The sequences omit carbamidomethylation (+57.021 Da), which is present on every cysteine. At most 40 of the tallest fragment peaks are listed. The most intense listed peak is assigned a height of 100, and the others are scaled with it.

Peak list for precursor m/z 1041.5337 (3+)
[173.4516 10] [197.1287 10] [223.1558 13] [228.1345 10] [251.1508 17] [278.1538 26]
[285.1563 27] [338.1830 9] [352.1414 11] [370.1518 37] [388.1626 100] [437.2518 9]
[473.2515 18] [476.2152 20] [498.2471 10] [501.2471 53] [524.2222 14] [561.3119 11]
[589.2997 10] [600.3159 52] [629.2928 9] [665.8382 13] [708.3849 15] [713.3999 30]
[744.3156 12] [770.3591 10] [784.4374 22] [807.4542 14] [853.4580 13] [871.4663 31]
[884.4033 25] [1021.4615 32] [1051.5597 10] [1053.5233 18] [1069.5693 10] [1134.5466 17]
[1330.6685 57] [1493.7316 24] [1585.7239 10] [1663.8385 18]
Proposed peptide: YSHIVIASPTYNLGIYPVIHNFVMDMK [tentative, 50%]; YSHLVIASPTYNLGIYPVIHNFVMDMK [tentative, 50%]
The sequence fits with Ile and with Leu.
Measured neutral mass: 3121.579 Da
Ions assigned (first sequence): int(PV) (197.1287) | int(HI-CO) (223.1558) | int(NL) (228.1345) | int(HI) (251.1508) | y2 (278.1538) | int(NLG) (285.1563) | int(SHI) (338.1830) | b3-H2O (370.1518) | b3 (388.1626) | int(SHIV) (437.2518) | a4 (473.2515) | int(PTYN) (476.2152) | int(HNFV) (498.2471) | b4 (501.2471) | y4 (524.2222) | int(PVIHN) (561.3119) | int(PTYNL) (589.2997) | b5 (600.3159) | y11(2+) (665.8382) | int(PVIHNF) (708.3849) | b6 (713.3999) | y6 (770.3591) | b7 (784.4374) | b8-H2O (853.4580) | b8 (871.4663) | y7 (884.4033) | y8 (1021.4615) | b10 (1069.5693) | y9 (1134.5466) | y11 (1330.6685) | y12 (1493.7316) | y14 (1663.8385)

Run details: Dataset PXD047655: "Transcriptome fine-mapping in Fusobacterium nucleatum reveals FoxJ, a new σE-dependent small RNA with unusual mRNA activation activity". The sample originates from Fusobacterium nucleatum subsp. nucleatum ATCC 23726. Recorded for this sample: strain: ATCC 23726; material: cells; genome: NZ_CP028109.1. Digestion enzyme: trypsin. For these measurements the instrument was Orbitrap Fusion and fragmentation was done by HCD.